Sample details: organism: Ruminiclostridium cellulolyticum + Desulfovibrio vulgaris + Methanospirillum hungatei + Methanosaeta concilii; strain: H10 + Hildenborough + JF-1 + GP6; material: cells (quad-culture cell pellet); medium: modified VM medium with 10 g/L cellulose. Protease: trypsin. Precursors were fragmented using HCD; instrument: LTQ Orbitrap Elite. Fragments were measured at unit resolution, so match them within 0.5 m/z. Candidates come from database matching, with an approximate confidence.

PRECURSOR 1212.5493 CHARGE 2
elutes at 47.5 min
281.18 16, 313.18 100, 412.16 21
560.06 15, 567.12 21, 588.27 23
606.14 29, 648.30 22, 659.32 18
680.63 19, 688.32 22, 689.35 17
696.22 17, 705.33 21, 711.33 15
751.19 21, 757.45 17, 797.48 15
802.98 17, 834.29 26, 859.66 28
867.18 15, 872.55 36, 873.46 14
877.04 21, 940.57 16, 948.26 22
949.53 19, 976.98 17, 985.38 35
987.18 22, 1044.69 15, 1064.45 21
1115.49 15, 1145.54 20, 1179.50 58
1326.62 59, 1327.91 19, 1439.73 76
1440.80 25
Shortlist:
1. AIQVSEEDILFDDDEVQDESK (0.99)
Monoisotopic mass: 2423.0864 Da | Precursor error: -1.0 ppm | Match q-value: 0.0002 | Protein: Translation initiation factor IF-2 (infB, B8I6E7) | Organism: Ruminiclostridium cellulolyticum | Precursor neutral mass: 2423.084 Da
Interpreted peaks: b(3) at 313.18 | b(4) at 412.16 | y(5)-H2O at 588.27 | y(5) at 606.14 | y(6)-NH3 at 688.32 | y(6) at 705.33 | b(7) at 757.45 | y(7) at 834.29 | b(8) at 872.55 | b(8)+i at 873.46 | y(8) at 949.53 | b(9) at 985.38 | y(9) at 1064.45 | y(10) at 1179.50 | y(11) at 1326.62 | y(12) at 1439.73 | y(12)+i at 1440.80